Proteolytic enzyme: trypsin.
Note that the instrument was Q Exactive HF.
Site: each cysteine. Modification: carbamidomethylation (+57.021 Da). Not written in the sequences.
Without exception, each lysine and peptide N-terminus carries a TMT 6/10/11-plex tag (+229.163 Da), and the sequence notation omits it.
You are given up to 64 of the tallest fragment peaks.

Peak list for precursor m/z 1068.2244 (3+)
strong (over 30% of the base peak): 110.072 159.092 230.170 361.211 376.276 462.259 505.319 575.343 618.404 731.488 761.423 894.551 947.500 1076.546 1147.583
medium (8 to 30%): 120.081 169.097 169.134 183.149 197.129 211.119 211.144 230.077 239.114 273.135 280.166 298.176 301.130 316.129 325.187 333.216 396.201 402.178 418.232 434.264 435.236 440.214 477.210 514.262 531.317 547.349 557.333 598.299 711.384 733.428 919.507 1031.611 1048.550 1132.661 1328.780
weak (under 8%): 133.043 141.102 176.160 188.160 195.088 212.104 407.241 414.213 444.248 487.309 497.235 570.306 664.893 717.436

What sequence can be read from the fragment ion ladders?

The precursor appears at m/z 1068.2244 with charge 3+; its neutral mass is 3201.651 Da.

y series, read from the C-terminus, beginning at water plus a proton (19.018):
y1 376.276: +357.258 = K(+229.16)
y2 505.319: +129.043 = E
y3 618.404: +113.085 = L/I
y4 731.488: +113.084 = L/I
y5 894.551: +163.063 = Y
y6 1031.611: +137.060 = H
y7 1132.661: +101.050 = T
y9 1328.780: +196.119 = possibly P + V
Subtract the last y ion from the whole peptide (MH+): 1873.88 = a stretch that the mass alone does not identify

From a start of one proton (1.007), the b ions read from the N-terminal end:
b1 361.211: +360.204 = M with the terminal +229.16
b2 462.259: +101.048 = T
b3 575.343: +113.084 = L/I
b4 761.423: +186.080 = W
b5 947.500: +186.077 = W
b6 1076.546: +129.046 = E
b7 1147.583: +71.037 = A

Joining the ladders at b 1147.583 and y 1328.780: 727.30 = a stretch that the mass alone does not identify

These singly charged ions give only part of the sequence: MTLWWEA{727.30}{196.119}THYLLEK. Read L as L or I.

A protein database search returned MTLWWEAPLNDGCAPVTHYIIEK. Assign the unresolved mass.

Gap 727.30 -> PLNDGC[+57.0215]A (727.296)
Gap 196.119 -> PV (196.121)
Its calculated mass is 3201.640 Da, and the precursor gives 3201.651.

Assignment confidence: high, 99%
Fragment annotation: {"110.07": "Imm-H", "133.04": "Imm-C(cam)", "141.10": "internal AP-CO", "159.09": "Imm-W", "169.10": "internal AP", "169.13": "internal PV-CO", "183.15": "internal PL-CO", "197.13": "internal PV", "211.12": "internal TH-CO", "211.14": "internal PL", "230.08": "internal ND", "230.17": "whole tag", "239.11": "internal TH", "273.14": "internal HY-CO", "280.17": "internal PVT-H2O", "298.18": "internal PVT", "301.13": "internal HY", "316.13": "internal WE", "325.19": "internal PLN", "333.22": "a1", "361.21": "b1", "376.28": "y1", "402.18": "internal THY", "414.21": "internal HYI", "434.26": "a2", "435.24": "internal PVTH", "440.21": "internal PLND", "444.25": "b2-H2O", "462.26": "b2", "487.31": "y2-H2O", "497.24": "internal PLNDG", "505.32": "y2", "547.35": "a3", "557.33": "b3-H2O", "575.34": "b3", "598.30": "internal PVTHY", "618.40": "y3", "664.89": "y9^2", "711.38": "internal PVTHYI", "731.49": "y4", "733.43": "a4", "761.42": "b4", "894.55": "y5", "919.51": "a5", "947.50": "b5", "1031.61": "y6", "1048.55": "a6", "1076.55": "b6", "1132.66": "y7", "1147.58": "b7", "1328.78": "y9"}